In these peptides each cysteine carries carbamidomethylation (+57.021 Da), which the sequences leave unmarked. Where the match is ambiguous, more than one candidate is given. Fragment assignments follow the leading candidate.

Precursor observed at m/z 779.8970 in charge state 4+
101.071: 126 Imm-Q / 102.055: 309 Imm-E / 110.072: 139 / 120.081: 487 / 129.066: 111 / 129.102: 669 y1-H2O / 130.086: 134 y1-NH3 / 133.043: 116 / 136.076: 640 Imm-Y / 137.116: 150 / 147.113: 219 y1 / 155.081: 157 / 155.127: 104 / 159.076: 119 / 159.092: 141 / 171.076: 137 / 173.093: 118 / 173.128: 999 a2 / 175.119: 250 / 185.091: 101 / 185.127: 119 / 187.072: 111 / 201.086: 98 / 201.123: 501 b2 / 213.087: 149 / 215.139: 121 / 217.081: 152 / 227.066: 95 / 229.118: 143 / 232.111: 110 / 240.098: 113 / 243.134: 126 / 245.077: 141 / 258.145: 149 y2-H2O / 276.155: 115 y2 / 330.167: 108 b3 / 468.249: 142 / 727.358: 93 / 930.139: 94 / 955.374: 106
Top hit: SLEAQADKYSTKEDKYEEEIKLLEEK
How sure: 0.60
Could also be: n/a

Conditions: The sample analysed here came from Homo sapiens. Recorded for this sample: material: breast tumour tissue (FFPE) spiked with super-SILAC mix. The digesting enzyme was trypsin. The spectra were recorded with HCD fragmentation.